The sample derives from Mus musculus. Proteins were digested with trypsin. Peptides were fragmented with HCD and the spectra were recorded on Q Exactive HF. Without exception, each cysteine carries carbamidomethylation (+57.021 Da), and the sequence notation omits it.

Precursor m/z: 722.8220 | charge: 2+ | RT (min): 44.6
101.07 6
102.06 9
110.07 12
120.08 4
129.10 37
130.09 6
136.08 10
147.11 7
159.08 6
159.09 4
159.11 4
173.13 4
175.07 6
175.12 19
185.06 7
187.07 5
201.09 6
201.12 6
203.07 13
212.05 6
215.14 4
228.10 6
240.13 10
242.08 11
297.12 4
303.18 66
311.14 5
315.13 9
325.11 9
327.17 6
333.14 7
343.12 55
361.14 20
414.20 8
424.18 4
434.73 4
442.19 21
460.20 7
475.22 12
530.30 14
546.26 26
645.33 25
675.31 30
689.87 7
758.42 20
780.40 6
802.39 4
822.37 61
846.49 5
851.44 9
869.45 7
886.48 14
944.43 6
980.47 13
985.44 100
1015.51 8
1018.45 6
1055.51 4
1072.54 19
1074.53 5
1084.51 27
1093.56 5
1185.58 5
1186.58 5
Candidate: DSGTVYFEAGDQR [almost certain, 99%]
PTMs: none; Elemental formula: C61H89N17O24; Theoretical neutral mass: 1443.6266 Da; Error: +1.9 ppm; Bonds covered: 9 of 12; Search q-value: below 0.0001; Protein: Obscurin (Obscn, A2AAJ9); Species: Mus musculus; Order taken from the database: D1-S2, G3-T4, G10-D11
Marked peaks: y8 = 985.44, y2 = 303.18, y7 = 822.37, b4-H2O = 343.12, y6 = 675.31, y9 = 1084.51, y5 = 546.26, b5-H2O = 442.19, b4 = 361.14, y1 = 175.12, b2 = 203.07, y4 = 475.22, b3-H2O = 242.08, immonium Y = 136.08, immonium E = 102.06, b2-H2O = 185.06, a4 = 333.14, b5 = 460.20, immonium Q = 101.07, a2 = 175.07, EA internal = 201.09, TV internal = 201.12, GT internal = 159.08, YF internal = 311.14, TV-CO internal = 173.13, immonium F = 120.08